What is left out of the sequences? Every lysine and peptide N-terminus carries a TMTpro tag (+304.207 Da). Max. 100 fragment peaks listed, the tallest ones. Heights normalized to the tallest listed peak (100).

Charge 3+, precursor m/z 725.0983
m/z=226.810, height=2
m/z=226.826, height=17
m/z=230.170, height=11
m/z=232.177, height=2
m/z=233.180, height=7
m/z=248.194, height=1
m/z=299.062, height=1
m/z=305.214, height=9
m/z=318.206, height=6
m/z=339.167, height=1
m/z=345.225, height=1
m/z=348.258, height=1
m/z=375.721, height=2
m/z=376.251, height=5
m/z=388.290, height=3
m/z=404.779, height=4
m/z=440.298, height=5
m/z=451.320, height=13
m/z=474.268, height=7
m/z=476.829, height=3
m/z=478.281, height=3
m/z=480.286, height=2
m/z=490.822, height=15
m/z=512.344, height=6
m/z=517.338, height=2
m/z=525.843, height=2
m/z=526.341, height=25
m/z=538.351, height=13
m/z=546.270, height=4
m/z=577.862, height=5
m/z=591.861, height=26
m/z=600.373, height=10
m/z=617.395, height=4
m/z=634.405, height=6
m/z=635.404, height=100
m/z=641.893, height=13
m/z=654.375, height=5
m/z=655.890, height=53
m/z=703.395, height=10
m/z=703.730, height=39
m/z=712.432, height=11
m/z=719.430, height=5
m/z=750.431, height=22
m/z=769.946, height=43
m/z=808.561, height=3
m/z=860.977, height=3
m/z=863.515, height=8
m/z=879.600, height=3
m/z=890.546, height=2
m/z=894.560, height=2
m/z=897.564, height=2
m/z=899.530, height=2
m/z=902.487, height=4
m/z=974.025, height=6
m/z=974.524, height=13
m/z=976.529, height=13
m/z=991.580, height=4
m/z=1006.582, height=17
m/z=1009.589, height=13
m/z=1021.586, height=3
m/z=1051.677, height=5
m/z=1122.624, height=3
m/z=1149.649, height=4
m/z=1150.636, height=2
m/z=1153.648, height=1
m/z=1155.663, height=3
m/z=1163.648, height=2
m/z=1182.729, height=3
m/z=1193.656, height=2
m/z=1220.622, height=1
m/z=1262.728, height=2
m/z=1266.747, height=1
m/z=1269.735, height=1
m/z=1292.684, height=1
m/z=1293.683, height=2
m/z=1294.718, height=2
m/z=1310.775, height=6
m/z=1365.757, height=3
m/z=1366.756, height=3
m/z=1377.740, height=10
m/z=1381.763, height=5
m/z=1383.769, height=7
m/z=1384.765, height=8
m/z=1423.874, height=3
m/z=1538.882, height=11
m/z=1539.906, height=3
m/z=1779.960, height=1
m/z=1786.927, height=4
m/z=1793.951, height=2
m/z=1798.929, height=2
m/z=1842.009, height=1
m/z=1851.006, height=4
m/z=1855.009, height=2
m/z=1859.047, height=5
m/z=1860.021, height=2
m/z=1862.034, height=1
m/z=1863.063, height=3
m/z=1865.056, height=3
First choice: AKATAMQIDPSK (99%)
Intensity explained: 55%
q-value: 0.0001
Measured neutral mass: 2172.273 Da
Order not shown by the fragments: none
Fragment annotation:
451.32	y1 +K
538.35	y2 +S
635.40	y3 +P
318.21	y3^2
750.43	y4 +D
375.72	y4^2
863.52	y5 +I
991.58	y6 +Q
1122.62	y7 +M
1193.66	y8 +A
899.53	y11^2 +KAT
376.25	b1 +A
808.56	b2 +K
404.78	b2^2
440.30	b3^2 +A
490.82	b4^2 +T
1051.68	b5 +A
526.34	b5^2
591.86	b6^2 +M
1310.78	b7 +Q
655.89	b7^2
712.43	b8^2 +I
1538.88	b9 +D
769.95	b9^2
617.40	y3-18
517.34	b5-18^2
348.26	a1
719.43	precursor-17^3
305.21	tag ion

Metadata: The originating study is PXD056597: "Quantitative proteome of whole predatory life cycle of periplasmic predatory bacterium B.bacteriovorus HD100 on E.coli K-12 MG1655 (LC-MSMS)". Species: Bdellovibrio bacteriovorus HD100. Recorded for this sample: strain: HD100 and K-12 MG1655; material: cell pellet; genotype: wild type; medium: Ca/HEPES buffer. Protease: trypsin. MS used: Orbitrap Fusion Lumos.